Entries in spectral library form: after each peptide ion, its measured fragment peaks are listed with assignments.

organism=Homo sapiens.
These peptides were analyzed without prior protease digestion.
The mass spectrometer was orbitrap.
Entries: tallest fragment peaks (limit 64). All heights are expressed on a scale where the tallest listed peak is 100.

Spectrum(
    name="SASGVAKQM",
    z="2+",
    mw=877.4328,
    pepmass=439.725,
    masses=np.array([72.082,83.684,83.690,84.045,84.082,86.097,87.056,93.158,101.072,102.056,104.053,105.167,119.658,120.081,129.103,130.729,130.742,130.756,130.766,131.082,134.396,136.076,145.061,150.059,151.540,155.082,157.142,159.077,159.113,169.098,182.082,187.108,188.072,191.303,200.140,208.703,208.713,217.384,228.099,240.134,244.130,246.109,253.904,260.107,261.091,278.117,285.121,311.270,315.168,328.199,334.893,373.704,406.212,422.203,423.657,477.251,494.276,523.041,571.320,633.338,691.319,703.343,778.349,861.425]),
    heights=np.array([71,18,10,6,16,15,5,3,11,3,11,4,3,6,54,7,7,29,11,100,3,4,3,19,3,6,5,66,14,3,4,5,4,3,29,6,3,3,4,5,7,4,3,7,12,16,7,7,6,6,4,5,14,14,3,29,5,6,9,8,20,6,7,30]),
    ann=["Imm-V","","","Imm-Q-NH3","Imm-K-NH3","","","","Imm-Q","","Imm-M","","","","","","","","","a2","","","internal SG","y1","","","","b2","","","","","","","internal AK","","","","b3-H2O","","internal SGV","b3","","y2-H2O","y2-NH3","y2","b4-H2O","","internal ASGV","internal AKQ","","","y3","","","y4","","","","y6","","y7-NH3","",""]
)
Reliability: 99%

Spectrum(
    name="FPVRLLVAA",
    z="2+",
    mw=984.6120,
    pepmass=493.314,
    masses=np.array([110.071,114.091,120.081,129.102,130.086,136.076,143.118,159.092,159.113,161.092,169.133,171.113,173.092,185.165,187.108,191.103,197.128,200.139,201.123,213.160,217.134,227.035,228.134,245.128,246.181,265.164,278.220,293.218,327.203,341.219,351.253,352.256,359.266,363.736,375.134,423.260,440.287,466.227,500.298,529.346,551.403,562.371,579.310,579.397,585.388,598.344,613.382,642.429,650.471,678.465,685.460,698.471,721.508,726.380,726.466,741.497,749.502,785.487,797.539,825.534,838.551,868.578,896.575,984.676]),
    heights=np.array([11,4,100,21,4,10,4,5,56,19,9,4,4,5,12,4,6,4,4,5,11,5,17,6,6,7,7,9,8,15,3,19,8,7,4,3,12,4,10,6,18,4,7,34,4,3,16,22,12,20,5,70,5,4,45,27,9,7,43,24,34,5,3,5]),
    ann=["","","Imm-F","","","","","","","y2","","","","","","","","","","","a2","","","b2","","","","","","","","","","b6++","","","","","b4","","","","","internal PVRLL","a5","","b5","y6","","internal PVRLLV","","a6","","","b6","y7","","","a7","b7","y8","a8","b8",""]
)
Reliability: 99%

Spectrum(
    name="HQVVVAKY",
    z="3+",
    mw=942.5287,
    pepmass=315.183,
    masses=np.array([72.082,74.097,83.676,83.682,83.688,84.081,86.097,100.076,109.065,113.060,118.123,123.081,129.103,130.740,130.748,130.754,130.765,151.076,154.087,160.590,169.086,173.129,177.092,194.118,197.093,200.140,208.848,211.096,212.129,212.165,218.638,219.136,237.112,237.124,248.115,249.099,251.092,255.121,255.135,257.071,257.095,266.125,269.098,273.146,293.151,297.092,297.130,298.108,305.175,309.179,310.177,329.172,330.156,337.198,347.184,365.194,381.214,434.097,464.261,475.209,480.283,522.988,784.181,808.280]),
    heights=np.array([59,1,2,4,3,8,3,1,1,1,1,3,42,3,2,5,4,1,2,3,2,1,3,4,1,11,1,1,4,100,4,7,1,1,1,3,1,2,24,1,1,17,3,2,2,4,2,2,3,4,13,2,7,8,19,27,8,1,7,2,4,1,1,1]),
    ann=["Imm-V","","","","","Imm-K-NH3","","","","","","","","","","","","","","","","","","","","","","","","","","","","","b2-H2O","b2-NH3","","","","","","b2","","","y2-NH3","","","","","prec-H2O+++","y2","","","a3","b3-H2O","b3","y3","","b4","","y4","","",""]
)
Reliability: 99%

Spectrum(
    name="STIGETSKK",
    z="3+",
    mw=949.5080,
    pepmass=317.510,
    masses=np.array([70.029,72.082,74.061,83.689,83.695,84.045,84.081,86.097,88.022,88.040,100.112,102.055,116.071,129.102,130.086,130.751,130.763,130.778,137.133,141.066,143.082,147.113,159.077,159.113,161.092,169.134,171.076,171.113,172.097,185.129,187.058,187.071,187.144,189.087,195.113,197.129,200.092,209.081,214.105,219.054,225.070,227.084,243.011,253.065,257.111,259.092,273.127,275.208,285.228,287.124,289.139,299.125,300.144,300.181,362.240,403.099,431.260,463.287,592.327,631.339,633.333,635.337,649.351,762.433]),
    heights=np.array([4,6,10,5,3,5,11,73,6,4,5,4,36,25,4,4,9,2,4,5,17,7,6,5,19,3,4,2,2,2,2,5,25,11,7,11,12,4,2,15,5,2,23,4,100,3,2,6,4,7,2,2,6,2,8,10,14,19,3,6,12,42,73,8]),
    ann=["","","y1++","","","Imm-E-H2O","Imm-K-NH3","Imm-L/I","","","","Imm-E","","y1-H2O","y1-NH3","","","","","","","y1","","","a2","","b2-H2O","","","","","","","b2","","","","","","","","","","","","","","y2","","","","","","","y3","","","y4","y5","y6-H2O","","","y6","y7"]
)
Reliability: 99%

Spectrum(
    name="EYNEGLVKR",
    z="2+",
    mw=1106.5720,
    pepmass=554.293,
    masses=np.array([110.071,112.087,115.087,120.081,129.102,136.076,143.118,155.081,158.092,171.076,175.119,184.073,187.071,187.144,203.081,203.103,216.098,220.097,226.082,226.119,228.170,244.093,247.108,259.108,265.119,275.103,278.114,283.104,293.113,300.155,301.114,303.214,342.212,344.124,385.256,389.145,402.282,403.164,408.240,414.198,489.773,490.251,515.366,518.188,545.289,558.183,571.367,572.387,683.419,701.430,711.414,780.437,781.424,798.447,806.417,815.473,826.439,862.412,877.453,959.464,969.584,978.537,989.501,1072.543]),
    heights=np.array([13,5,4,6,22,56,3,3,3,2,46,4,2,4,4,2,5,5,5,2,3,9,60,4,73,13,7,4,7,3,8,15,6,4,5,18,23,8,6,4,4,3,12,3,4,4,15,97,18,53,5,4,4,30,3,100,9,3,3,3,7,9,8,6]),
    ann=["","Imm-R-NH3","","","","Imm-Y","","","y1-NH3","","y1","","internal EG","","","","internal NE-CO","","internal NE-H2O","","internal VK","internal NE","","","a2","b2-H2O","internal YN","internal NEG-H2O","b2","internal EGL","internal NEG","y2","y6-H2O++","","y3-NH3","b3-H2O","y3","","y7++","internal NEGL","y8++","","y4","b4-H2O","prec-H2O++","","","y5","y6-H2O","y6","","","","y7-NH3","","y7","","","","","","y8","",""]
)
Reliability: 99%